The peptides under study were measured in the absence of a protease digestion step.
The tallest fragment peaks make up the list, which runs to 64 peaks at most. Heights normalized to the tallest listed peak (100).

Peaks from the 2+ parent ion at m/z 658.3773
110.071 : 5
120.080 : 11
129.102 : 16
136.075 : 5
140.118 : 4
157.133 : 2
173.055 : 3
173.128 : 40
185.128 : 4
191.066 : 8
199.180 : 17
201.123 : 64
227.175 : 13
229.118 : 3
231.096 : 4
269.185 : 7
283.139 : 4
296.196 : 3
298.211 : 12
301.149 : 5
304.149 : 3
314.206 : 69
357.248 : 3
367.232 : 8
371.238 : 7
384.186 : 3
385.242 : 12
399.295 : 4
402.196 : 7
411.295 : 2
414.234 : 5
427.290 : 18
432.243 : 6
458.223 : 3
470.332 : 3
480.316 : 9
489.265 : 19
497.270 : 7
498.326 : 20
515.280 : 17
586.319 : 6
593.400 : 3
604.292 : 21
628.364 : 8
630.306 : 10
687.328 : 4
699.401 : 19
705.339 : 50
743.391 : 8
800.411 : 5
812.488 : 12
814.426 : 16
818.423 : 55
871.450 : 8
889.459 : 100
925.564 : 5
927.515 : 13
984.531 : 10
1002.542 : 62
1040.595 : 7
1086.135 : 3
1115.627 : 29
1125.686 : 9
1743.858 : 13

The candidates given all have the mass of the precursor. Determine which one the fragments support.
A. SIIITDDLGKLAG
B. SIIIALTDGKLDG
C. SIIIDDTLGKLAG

Which one? B, SIIIALTDGKLDG. b and y ions matched: 6 for A, 15 for B and 6 for C.

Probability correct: 0.99
Peaks accounted for:
IA-CO internal 157.13
y2-H2O 173.06
a2 173.13
IA internal 185.13
y2 191.07
II-CO internal 199.18
b2 201.12
II internal 227.18
LD internal 229.12
b3-H2O 296.20
IIA internal 298.21
DGK internal 301.15
y3 304.15
b3 314.21
a4 399.30
TDGK internal 402.20
IIIA internal 411.30
y4-H2O 414.23
b4 427.29
y4 432.24
a5 470.33
b5-H2O 480.32
y5 489.27
b5 498.33
b6-H2O 593.40
y6 604.29
y7-H2O 687.33
y7 705.34
y8-H2O 800.41
y8 818.42
y9-H2O 871.45
y9 889.46
y10-H2O 984.53
y10 1002.54
y11 1115.63
b11 1125.69